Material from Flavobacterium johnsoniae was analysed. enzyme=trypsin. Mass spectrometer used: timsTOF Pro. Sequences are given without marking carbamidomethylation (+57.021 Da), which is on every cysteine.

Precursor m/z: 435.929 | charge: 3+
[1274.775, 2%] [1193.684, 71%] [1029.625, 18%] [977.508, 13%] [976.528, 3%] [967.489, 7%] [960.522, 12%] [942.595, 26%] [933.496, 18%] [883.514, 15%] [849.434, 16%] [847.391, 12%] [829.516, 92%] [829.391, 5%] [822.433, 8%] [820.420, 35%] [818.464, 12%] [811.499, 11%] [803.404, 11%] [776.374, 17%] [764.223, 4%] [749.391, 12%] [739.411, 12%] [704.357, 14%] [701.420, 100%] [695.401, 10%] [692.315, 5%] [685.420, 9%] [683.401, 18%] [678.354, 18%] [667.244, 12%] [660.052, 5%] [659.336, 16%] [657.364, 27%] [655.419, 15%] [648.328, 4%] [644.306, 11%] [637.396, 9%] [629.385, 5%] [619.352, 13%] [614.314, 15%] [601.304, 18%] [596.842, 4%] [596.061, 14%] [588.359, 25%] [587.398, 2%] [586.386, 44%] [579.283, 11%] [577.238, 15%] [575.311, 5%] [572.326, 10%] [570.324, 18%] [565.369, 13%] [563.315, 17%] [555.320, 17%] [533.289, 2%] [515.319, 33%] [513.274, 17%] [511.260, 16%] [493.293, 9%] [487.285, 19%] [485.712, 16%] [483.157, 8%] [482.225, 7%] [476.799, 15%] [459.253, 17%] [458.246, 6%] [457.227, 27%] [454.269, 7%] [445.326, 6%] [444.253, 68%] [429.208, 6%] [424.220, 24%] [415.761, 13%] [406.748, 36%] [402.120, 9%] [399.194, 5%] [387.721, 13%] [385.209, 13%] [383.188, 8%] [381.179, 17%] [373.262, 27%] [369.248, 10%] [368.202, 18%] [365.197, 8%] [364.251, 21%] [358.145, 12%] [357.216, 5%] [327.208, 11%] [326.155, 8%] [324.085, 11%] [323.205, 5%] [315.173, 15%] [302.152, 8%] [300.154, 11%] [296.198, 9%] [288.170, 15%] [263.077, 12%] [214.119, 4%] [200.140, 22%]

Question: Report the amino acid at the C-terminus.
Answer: Lysine, K.

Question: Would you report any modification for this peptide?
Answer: No, none.

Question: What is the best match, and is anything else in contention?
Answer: {"LYSLKDAAALLK": "99%"}

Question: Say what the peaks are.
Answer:
701.42  y7
829.52  y8
586.39  y6
406.75  y8-NH3 2+
515.32  y10 2+
942.60  y9
683.40  y7-H2O
1029.63  y10
933.50  b9
459.25  b4-H2O
811.50  y8-H2O
369.25  int(AALL)
458.25  b9-H2O 2+
214.12  int(AAA)
596.84  y11 2+

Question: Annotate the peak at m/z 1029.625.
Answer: The annotation at m/z 1029.625 is y10, which stands for the last 10 residues (SLKDAAALLK), charge 1+.

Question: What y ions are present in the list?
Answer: y6, y7, y8, y9, y10 and y11.

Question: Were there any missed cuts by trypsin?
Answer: 1: after K5.

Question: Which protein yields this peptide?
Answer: Large ribosomal subunit protein uL1 (rplA, A5FIJ0), residues 20 to 31.